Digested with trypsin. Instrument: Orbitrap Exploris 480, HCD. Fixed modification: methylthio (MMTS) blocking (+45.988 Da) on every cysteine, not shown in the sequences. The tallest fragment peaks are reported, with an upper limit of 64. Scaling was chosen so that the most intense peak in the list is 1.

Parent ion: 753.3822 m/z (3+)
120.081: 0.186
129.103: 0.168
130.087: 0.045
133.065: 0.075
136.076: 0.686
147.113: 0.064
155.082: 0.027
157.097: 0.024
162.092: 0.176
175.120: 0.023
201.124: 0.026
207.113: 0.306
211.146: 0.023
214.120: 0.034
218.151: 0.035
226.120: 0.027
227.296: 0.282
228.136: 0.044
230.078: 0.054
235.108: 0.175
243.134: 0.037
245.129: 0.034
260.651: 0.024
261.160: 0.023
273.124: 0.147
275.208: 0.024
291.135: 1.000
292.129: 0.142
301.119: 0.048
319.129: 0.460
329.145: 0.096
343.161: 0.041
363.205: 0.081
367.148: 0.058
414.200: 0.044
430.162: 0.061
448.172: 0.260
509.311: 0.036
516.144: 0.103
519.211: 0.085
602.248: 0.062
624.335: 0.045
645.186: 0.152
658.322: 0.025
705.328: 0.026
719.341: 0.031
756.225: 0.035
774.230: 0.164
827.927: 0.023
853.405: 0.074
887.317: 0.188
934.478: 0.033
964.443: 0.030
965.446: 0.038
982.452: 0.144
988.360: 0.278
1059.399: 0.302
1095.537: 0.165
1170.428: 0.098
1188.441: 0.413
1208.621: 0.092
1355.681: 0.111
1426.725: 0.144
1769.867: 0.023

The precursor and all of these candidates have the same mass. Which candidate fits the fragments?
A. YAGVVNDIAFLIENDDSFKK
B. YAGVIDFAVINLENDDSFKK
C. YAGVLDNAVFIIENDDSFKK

YAGVVNDIAFLIENDDSFKK, candidate A. How many b and y ions match? 15 for A, 10 for B and 12 for C.

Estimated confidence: 99%
Identified fragments: 120.08 is immonium F; 129.10 is y1-H2O; 130.09 is y1-NH3; 136.08 is immonium Y; 147.11 is y1; 207.11 is a2; 228.14 is internal-AGV; 235.11 is b2; 275.21 is y2; 292.13 is b3; 329.15 is internal-VND; 343.16 is internal-NDI; 363.21 is internal-SFK; 414.20 is internal-NDIA; 509.31 is y4; 624.34 is y5; 719.34 is b7; 827.93 is y14++; 853.41 is y7; 934.48 is y16++; 964.44 is y8-H2O; 982.45 is y8; 1095.54 is y9; 1208.62 is y10; 1355.68 is y11; 1426.73 is y12